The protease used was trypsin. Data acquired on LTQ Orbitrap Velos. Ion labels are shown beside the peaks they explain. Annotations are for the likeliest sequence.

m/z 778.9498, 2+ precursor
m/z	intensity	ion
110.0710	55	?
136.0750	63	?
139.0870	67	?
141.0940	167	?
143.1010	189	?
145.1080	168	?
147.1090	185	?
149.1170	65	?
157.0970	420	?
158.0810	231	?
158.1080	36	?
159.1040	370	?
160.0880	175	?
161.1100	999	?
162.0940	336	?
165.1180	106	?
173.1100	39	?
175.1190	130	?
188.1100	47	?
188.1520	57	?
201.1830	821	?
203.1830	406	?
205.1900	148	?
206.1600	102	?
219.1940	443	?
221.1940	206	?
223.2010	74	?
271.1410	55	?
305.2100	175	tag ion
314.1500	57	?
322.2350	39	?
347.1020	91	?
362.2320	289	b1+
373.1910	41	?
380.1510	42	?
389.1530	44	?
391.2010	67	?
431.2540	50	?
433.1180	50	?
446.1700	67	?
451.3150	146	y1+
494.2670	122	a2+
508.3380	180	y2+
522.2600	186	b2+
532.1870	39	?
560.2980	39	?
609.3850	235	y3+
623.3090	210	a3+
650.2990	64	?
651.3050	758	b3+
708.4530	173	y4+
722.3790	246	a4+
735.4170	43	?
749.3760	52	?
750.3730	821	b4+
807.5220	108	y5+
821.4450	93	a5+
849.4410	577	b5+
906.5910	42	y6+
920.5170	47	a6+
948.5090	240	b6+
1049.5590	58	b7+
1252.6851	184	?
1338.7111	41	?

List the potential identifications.
(itraq8)-GC(cam)EVVVTGK(itraq8)
Posterior probability: 0.99

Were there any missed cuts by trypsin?
Missed cleavages: none.